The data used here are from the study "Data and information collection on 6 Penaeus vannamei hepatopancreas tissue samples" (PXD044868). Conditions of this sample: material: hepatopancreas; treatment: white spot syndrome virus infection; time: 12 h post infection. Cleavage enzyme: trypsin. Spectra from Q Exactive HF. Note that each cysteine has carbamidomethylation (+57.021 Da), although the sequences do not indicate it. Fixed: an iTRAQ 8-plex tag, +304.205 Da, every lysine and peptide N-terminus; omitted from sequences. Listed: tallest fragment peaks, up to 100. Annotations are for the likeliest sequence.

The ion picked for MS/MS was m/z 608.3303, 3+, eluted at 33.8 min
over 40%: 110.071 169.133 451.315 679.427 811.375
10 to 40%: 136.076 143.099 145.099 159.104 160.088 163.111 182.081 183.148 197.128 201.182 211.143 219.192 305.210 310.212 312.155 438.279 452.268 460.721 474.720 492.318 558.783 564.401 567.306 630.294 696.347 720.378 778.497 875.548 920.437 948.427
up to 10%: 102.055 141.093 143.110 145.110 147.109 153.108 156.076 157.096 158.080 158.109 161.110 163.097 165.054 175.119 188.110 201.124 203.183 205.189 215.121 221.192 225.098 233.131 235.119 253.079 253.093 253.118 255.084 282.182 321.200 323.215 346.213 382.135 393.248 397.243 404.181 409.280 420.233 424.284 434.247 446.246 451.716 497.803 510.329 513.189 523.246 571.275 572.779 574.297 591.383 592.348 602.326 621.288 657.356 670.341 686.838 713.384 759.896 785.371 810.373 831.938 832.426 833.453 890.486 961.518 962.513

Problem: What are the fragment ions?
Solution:
451.315	y1 +K
564.401	y2 +L
679.427	y3 +D
778.497	y4 +V
875.548	y5 +P
438.279	y5(2+)
567.306	b2 +FD
696.347	b3 +E
811.375	b4 +D
948.427	b5 +H
474.720	b5(2+)
523.246	b6(2+) +P
572.779	b7(2+) +V
630.294	b8(2+) +D
686.838	b9(2+) +L
497.803	y6-H2O(2+)
621.288	b8-H2O(2+)
424.284	a1
920.437	a5
602.326	parent-H2O(3+)
169.133	int. PV-CO
197.128	int. PV
225.098	int. DH-CO
235.119	int. HP
253.093	int. DH
312.155	int. PVD
382.135	int. EDH
102.055	E immonium
110.071	H immonium
305.210	tag ion

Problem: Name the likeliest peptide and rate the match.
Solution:
1. FDEDHPVDLK (99%)

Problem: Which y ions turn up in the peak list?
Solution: y1, y2, y3, y4 and y5.

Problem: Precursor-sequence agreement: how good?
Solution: m/z calculated: 608.3314. Resulting error: -1.7 ppm.

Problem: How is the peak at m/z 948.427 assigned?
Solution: m/z 948.427 corresponds to b5, i.e. the first 5 residues (FDEDH), charge 1+.

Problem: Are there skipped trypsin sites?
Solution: None.